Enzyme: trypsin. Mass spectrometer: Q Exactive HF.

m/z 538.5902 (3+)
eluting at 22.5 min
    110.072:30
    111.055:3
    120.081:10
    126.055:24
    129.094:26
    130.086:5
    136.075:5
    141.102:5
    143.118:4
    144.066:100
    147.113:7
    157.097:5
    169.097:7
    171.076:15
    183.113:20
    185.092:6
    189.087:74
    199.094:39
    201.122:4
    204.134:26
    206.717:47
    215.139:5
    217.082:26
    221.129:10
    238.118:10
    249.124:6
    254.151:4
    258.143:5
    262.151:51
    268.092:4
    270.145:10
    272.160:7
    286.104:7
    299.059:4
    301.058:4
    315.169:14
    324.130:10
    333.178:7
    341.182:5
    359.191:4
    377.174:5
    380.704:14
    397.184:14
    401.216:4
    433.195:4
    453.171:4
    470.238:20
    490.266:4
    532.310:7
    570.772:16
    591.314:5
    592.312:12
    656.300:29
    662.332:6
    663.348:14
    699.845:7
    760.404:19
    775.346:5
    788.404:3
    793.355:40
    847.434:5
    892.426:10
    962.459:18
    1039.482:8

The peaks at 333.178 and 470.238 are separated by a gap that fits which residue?
The gap comes to 137.060. The residue that fits is histidine (H), residue mass 137.059.

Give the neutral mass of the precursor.
Subtract 1.00728 from the m/z and multiply the result by 3: 1612.749 Da.

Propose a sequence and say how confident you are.
DTSGLTFVHGEHEGK
Match probability: 0.99
Also possible: none found

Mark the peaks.
* 110.072 = immonium H
* 120.081 = immonium F
* 130.086 = y1-NH3
* 147.113 = y1
* 189.087 = a2
* 204.134 = y2
* 217.082 = b2
* 254.151 = int GLT-H2O
* 258.143 = int SGL
* 272.160 = int GLT
* 286.104 = b3-H2O
* 315.169 = y3-H2O
* 324.130 = int HGE
* 333.178 = y3
* 359.191 = int TSGL
* 397.184 = y7++
* 453.171 = int GEHE
* 470.238 = y4
* 570.772 = y10++
* 656.300 = y6
* 775.346 = y7-H2O
* 793.355 = y7
* 892.426 = y8

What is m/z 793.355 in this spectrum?
What appears at m/z 793.355 is y7, namely the last 7 residues (HGEHEGK), charge 1+.

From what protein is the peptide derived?
ASCH domain-containing protein (PF1155, Q8U1Q0), residues 92 to 106.